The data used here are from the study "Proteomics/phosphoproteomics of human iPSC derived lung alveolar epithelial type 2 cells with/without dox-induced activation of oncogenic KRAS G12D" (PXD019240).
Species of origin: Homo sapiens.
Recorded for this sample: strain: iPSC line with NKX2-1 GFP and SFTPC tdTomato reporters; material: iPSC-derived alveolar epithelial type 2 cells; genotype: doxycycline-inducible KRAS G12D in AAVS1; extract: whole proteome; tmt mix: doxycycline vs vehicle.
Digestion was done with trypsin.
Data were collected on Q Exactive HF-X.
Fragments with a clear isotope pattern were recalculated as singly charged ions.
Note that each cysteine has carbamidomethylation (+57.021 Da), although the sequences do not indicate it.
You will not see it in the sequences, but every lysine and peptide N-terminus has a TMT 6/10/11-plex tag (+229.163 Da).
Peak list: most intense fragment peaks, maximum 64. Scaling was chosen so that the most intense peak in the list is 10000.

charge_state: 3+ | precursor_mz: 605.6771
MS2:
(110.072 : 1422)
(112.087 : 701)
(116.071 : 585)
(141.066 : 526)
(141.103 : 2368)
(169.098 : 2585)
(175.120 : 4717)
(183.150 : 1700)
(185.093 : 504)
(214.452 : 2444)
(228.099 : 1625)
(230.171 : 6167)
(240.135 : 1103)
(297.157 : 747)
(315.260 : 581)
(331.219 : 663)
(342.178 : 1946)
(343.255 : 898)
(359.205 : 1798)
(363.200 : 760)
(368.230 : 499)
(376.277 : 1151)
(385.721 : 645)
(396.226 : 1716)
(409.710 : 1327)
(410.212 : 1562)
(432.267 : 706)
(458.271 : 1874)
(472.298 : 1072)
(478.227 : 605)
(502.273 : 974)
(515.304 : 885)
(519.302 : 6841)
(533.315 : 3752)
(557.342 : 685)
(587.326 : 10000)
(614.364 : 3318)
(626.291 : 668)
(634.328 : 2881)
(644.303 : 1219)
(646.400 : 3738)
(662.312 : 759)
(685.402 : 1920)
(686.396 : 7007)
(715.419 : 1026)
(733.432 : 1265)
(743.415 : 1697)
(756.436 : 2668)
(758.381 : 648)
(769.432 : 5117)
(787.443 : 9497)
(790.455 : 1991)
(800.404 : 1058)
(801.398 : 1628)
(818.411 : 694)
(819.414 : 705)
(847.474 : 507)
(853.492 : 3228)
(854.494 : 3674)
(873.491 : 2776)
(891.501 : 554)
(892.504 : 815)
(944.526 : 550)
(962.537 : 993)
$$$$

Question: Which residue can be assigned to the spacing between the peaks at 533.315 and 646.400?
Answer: The gap is 113.085, which matches leucine or isoleucine (L/I), residue mass 113.084.

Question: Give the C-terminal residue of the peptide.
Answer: The residue is arginine (R).

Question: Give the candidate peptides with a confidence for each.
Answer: {"TTTLSGTAPAAGVVPSR": "99%"}

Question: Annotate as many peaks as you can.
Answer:
112.087,imm. R-17
175.120,y1
230.171,intact tag
240.135,int(APA)
297.157,int(PAAG)
331.219,b1
342.178,y3-17
359.205,y3
396.226,int(PAAGV)
432.267,b2
458.271,y4
515.304,b3-18
533.315,b3
557.342,y5
614.364,y6
646.400,b4
685.402,y7
715.419,b5-18
733.432,b5
756.436,y8
790.455,b6
853.492,y9
873.491,b7-18
891.501,b7
944.526,b8-18
962.537,b8

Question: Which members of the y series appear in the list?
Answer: y1, y3, y4, y5, y6, y7, y8 and y9.